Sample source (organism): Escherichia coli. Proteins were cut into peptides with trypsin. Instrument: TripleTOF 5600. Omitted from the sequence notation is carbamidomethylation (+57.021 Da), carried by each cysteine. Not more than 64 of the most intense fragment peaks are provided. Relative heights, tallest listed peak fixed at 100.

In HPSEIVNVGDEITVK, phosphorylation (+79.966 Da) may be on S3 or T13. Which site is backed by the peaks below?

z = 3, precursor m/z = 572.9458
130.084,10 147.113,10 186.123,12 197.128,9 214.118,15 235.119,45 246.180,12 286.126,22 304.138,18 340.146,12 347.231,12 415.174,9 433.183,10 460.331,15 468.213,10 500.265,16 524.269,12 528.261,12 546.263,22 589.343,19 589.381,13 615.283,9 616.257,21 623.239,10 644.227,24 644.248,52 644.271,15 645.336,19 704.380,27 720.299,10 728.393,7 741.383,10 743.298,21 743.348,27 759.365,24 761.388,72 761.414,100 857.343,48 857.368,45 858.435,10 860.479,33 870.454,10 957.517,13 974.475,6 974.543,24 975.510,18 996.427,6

b5+ at 644.248, y7+ at 761.414 and b7+ at 857.343: consistent with S3, not with T13. So it is S3: HPS[+79.9663]EIVNVGDEITVK.

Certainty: 99%
Fragment assignments: {"130.084": "y1-NH3+", "147.113": "y1+", "186.123": "internal VN-CO", "214.118": "internal VN", "235.119": "b2+", "246.180": "y2+", "304.138": "b3-H3PO4+", "347.231": "y3+", "433.183": "b4-H3PO4+", "546.263": "b5-H3PO4+", "644.248": "b5+", "645.336": "b6-H3PO4+", "704.380": "y6+", "720.299": "internal PS[+79.9663]EIVN", "741.383": "y14-H3PO4++", "743.298": "b6+", "759.365": "b7-H3PO4+", "761.414": "y7+", "857.343": "b7+", "858.435": "b8-H3PO4+", "860.479": "y8+", "996.427": "b9-NH3+"}